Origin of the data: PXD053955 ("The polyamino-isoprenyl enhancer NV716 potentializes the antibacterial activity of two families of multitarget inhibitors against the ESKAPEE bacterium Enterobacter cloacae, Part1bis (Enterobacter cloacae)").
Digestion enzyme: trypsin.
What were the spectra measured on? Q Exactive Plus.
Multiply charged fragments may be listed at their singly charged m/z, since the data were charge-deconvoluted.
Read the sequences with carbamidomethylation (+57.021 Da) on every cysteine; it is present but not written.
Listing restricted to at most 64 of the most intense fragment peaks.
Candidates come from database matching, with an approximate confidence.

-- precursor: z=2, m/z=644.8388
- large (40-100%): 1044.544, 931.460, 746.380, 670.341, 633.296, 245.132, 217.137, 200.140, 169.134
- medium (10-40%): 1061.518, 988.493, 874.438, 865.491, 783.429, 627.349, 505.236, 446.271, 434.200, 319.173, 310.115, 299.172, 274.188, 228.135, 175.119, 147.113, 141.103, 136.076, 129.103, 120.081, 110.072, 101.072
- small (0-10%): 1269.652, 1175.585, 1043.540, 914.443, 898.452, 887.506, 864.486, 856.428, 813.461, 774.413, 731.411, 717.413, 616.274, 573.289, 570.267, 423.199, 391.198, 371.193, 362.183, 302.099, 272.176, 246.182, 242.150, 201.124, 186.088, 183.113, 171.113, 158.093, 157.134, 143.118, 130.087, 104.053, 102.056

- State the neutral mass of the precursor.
  Applying (m/z − 1.00728) × 2 yields 1287.663 Da.

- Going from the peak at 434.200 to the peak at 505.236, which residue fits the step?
  The step is 71.036; alanine (A) has residue mass 71.037 and matches it.

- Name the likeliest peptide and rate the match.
  1. LMLGQLQADSGR (99%)

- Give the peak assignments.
  imm Q at 101.072; imm M at 104.053; internal-LG-CO at 143.118; y1-NH3 at 158.093; internal-LG at 171.113; y1 at 175.119; internal-GQ at 186.088; a2 at 217.137; internal-QL at 242.150; b2 at 245.132; internal-LGQ at 299.172; y3 at 319.173; y4 at 434.200; y5 at 505.236; y6-NH3 at 616.274; y6 at 633.296; y7 at 746.380; y8-H2O at 856.428; y8 at 874.438; y9 at 931.460; y10 at 1044.544; y11 at 1175.585

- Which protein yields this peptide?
  ATP-binding protein Uup (uup, A0A7H8UID7), residues 364 to 375; the same sequence is also encoded elsewhere (other genes: 1).

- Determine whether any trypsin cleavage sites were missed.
  The peptide contains none.

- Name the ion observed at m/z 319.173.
  m/z 319.173 is assigned as y3, that is, the last 3 residues (SGR), charge 1+.